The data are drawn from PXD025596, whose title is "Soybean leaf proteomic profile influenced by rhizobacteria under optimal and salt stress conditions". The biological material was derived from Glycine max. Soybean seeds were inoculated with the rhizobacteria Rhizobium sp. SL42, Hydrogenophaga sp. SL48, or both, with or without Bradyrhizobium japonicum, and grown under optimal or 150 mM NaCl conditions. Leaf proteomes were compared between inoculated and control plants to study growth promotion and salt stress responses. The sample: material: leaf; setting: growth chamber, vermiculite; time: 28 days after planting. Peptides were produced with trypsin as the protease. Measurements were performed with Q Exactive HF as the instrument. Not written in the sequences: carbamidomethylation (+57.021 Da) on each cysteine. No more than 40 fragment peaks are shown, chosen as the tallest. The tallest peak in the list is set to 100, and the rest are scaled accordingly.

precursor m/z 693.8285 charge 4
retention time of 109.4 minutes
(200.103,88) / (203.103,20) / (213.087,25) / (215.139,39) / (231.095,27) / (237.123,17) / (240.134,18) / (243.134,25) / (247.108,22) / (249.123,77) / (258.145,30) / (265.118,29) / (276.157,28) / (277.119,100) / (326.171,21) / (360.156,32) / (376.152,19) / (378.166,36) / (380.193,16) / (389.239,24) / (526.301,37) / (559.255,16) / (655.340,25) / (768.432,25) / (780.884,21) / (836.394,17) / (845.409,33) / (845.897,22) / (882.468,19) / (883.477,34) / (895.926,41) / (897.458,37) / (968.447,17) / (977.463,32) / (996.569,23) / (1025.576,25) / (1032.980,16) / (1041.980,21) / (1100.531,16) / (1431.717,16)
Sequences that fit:
- AQFETLEYTEEDYQKELEHIEK (0.99)
Modifications: none
Chemical formula: C123H182N28O45
Precursor error: +1.3 ppm
Bonds covered: 14 of 21
Identified fragments: 276.157: y2, 389.239: y3, 526.301: y4, 655.340: y5, 768.432: y6, 897.458: y7, 1025.576: y8, 1431.717: y11, 780.884: y12++, 845.409: y13++, 895.926: y14++, 977.463: y15++, 1041.980: y16++, 200.103: b2, 258.145: y2-H2O, 836.394: y13-H2O++, 968.447: y15-H2O++, 1032.980: y16-H2O++, 559.255: b5-H2O, 215.139: internal TL, 237.123: internal YT-CO, 243.134: internal LE, 247.108: internal YT-H2O, 249.123: internal FE-CO, 265.118: internal YT, 277.119: internal FE, 360.156: internal FET-H2O, 378.166: internal FET, 380.193: internal LEH